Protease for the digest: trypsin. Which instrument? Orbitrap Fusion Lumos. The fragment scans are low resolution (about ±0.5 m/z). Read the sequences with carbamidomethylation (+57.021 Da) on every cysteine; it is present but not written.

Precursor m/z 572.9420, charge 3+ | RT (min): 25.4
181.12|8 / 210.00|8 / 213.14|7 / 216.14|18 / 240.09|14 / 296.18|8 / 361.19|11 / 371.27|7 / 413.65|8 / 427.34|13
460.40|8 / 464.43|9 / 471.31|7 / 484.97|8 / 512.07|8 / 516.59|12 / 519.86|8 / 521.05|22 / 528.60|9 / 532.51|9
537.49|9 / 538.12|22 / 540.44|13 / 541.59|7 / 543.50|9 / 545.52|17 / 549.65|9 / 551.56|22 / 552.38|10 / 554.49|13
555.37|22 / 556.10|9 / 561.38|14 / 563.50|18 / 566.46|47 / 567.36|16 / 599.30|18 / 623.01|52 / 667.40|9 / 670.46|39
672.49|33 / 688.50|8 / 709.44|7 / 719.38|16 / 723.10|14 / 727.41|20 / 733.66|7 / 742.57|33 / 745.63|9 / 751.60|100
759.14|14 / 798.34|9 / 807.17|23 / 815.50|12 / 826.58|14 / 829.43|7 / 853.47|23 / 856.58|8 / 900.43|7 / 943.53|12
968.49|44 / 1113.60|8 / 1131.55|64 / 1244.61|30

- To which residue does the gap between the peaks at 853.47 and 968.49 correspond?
  gap=115.02; residue=aspartate (D); residue mass=115.03

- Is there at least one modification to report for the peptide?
  No reportable modification.

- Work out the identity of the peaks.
  667.40 [y6] | 853.47 [y8] | 427.34 [y8²⁺] | 968.49 [y9] | 484.97 [y9²⁺] | 1131.55 [y10] | 566.46 [y10²⁺] | 1244.61 [y11] | 623.01 [y11²⁺] | 672.49 [y12²⁺] | 723.10 [y13²⁺] | 751.60 [y14²⁺] | 815.50 [y15²⁺] | 216.14 [b2] | 742.57 [b14²⁺] | 1113.60 [y10-H2O]

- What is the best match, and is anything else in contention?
  1. SQGTVLYDGEKMSSSK (prob. 0.99)

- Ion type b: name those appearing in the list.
  b2 and b14.